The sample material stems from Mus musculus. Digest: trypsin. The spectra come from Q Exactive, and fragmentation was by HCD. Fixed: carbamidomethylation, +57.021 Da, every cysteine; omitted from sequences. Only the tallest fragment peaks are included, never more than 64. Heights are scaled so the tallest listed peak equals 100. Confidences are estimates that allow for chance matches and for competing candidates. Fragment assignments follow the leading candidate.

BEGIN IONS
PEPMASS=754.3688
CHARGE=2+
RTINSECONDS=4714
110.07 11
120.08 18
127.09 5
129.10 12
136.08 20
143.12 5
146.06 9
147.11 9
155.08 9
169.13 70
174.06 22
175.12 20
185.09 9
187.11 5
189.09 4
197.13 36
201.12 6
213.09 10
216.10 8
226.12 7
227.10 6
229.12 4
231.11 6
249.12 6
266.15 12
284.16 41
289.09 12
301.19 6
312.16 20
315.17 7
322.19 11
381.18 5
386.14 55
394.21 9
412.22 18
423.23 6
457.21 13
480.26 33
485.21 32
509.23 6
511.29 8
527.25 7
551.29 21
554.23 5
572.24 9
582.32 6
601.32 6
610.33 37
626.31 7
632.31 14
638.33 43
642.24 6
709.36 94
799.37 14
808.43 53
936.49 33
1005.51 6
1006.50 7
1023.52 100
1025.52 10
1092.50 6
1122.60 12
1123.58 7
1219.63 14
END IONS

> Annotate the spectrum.
y1+ 175.12, y2+ 322.19, y3+ 423.23, y4+ 480.26, y5+ 551.29, y6+ 638.33, y7+ 709.36, y8+ 808.43, y9+ 936.49, y10+ 1023.52, y11+ 1122.60, y12++ 610.33, b1+ 174.06, b2+ 289.09, b3+ 386.14, b4+ 485.21, b5+ 572.24, b7+ 799.37, y10-H2O+ 1005.51, y10-NH3+ 1006.50, y12-H2O++ 601.32, b5-H2O+ 554.23, a1+ 146.06, a4+ 457.21, internal-PV-CO 169.13, internal-DP-CO 185.09, internal-VS 187.11, internal-PV 197.13, internal-DP 213.09, internal-SQ 216.10, internal-TF-H2O 231.11, internal-TF 249.12, internal-PVS-H2O 266.15, internal-PVS 284.16, internal-DPV 312.16, internal-VSQ 315.17, internal-PVSQ 412.22, internal-PVSQV 511.29, Imm-F 120.08

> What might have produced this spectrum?
[Acetyl]-MDPVSQVASAGTFR (0.99)

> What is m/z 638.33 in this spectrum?
It is y6+ at m/z 638.33: the last 6 residues (SAGTFR), charge 1+.

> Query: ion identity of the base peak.
m/z 1023.52 corresponds to y10+, i.e. the last 10 residues (SQVASAGTFR), charge 1+.

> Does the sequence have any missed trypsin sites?
Missed sites: 0.

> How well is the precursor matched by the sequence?
The error is +6.2 ppm, given a calculated m/z of 754.3641.